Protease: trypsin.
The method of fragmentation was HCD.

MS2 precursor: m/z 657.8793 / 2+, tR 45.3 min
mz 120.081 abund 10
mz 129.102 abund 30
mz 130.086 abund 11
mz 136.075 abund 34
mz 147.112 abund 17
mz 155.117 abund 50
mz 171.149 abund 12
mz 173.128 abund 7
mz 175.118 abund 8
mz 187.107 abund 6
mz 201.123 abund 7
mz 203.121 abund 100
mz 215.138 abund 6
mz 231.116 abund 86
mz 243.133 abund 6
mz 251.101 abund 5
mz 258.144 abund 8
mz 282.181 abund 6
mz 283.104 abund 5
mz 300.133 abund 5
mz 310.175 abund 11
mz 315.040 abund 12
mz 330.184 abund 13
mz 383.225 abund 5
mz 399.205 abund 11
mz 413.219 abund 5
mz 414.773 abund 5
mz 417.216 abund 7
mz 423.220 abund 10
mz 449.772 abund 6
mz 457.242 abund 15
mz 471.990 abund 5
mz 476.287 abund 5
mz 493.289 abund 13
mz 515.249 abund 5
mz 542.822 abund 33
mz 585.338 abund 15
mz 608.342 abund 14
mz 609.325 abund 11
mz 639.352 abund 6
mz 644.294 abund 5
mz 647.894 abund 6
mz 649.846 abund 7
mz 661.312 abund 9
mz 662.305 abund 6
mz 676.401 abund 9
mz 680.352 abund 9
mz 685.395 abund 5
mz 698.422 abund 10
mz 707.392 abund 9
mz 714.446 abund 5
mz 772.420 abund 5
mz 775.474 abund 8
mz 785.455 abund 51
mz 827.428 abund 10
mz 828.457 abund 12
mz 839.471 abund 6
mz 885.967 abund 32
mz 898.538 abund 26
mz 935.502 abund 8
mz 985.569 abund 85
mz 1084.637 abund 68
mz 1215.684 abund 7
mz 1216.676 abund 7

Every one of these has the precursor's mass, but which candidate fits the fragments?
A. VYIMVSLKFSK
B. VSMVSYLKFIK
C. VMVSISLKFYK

C, i.e. VMVSISLKFYK. The number of matched b and y ions is 3 for A, 7 for B and 17 for C.

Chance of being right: 99%
Ion assignments:
- 147.112: y1
- 310.175: y2
- 457.242: y3
- 585.338: y4
- 698.422: y5
- 785.455: y6
- 898.538: y7
- 449.772: y7(2+)
- 985.569: y8
- 493.289: y8(2+)
- 1084.637: y9
- 542.822: y9(2+)
- 1215.684: y10
- 608.342: y10(2+)
- 231.116: b2
- 330.184: b3
- 417.216: b4
- 129.102: y1-H2O
- 130.086: y1-NH3
- 399.205: b4-H2O
- 203.121: a2
- 173.128: internal SI-CO
- 187.107: internal VS
- 201.123: internal SI
- 476.287: internal SLKF
- 120.081: F immonium
- 136.075: Y immonium